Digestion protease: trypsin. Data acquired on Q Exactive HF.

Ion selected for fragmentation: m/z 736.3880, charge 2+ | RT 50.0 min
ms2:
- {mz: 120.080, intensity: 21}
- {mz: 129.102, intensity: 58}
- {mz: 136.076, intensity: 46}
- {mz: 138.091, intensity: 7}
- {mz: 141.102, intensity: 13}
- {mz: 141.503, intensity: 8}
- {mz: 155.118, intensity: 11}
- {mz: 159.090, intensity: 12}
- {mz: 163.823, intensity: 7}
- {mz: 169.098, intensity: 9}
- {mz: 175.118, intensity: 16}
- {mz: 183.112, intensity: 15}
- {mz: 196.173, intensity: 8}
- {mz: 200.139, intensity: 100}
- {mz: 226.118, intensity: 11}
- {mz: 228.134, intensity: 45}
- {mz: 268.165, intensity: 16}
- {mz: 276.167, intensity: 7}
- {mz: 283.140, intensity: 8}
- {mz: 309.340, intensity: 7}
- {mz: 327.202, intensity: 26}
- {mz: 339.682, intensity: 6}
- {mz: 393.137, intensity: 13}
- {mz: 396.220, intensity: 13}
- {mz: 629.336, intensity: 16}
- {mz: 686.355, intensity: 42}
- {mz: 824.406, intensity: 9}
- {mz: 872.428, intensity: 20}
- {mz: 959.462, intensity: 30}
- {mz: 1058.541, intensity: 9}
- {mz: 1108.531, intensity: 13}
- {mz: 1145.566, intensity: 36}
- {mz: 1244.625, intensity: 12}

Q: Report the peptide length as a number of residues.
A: 14 residues.

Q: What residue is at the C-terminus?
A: The residue is arginine (R).

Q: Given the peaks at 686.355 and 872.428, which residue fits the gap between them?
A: Gap 186.073: tryptophan (W), residue mass 186.079.

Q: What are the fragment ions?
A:
175.118	y1
276.167	y2
629.336	y6
686.355	y7
872.428	y8
959.462	y9
1058.541	y10
1145.566	y11
1244.625	y12
228.134	b2
327.202	b3
396.220	b4-18
1108.531	b11-17
200.139	a2
283.140	int. PNA
159.090	immonium W

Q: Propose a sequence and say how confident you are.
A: NLVSVSWGPNAATR - almost certain, 99%

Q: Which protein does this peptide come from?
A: Probable 60S ribosomal protein L28e (ALT_0831, A0AAN4T6U2, Aspergillus lentulus), residues 85 to 98 (other genes whose proteins hold it: 2).

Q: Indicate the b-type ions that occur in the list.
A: b2 and b3.

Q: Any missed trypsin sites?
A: No missed sites.

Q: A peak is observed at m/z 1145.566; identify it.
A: m/z 1145.566: y11, the last 11 residues (SVSWGPNAATR), charge 1+.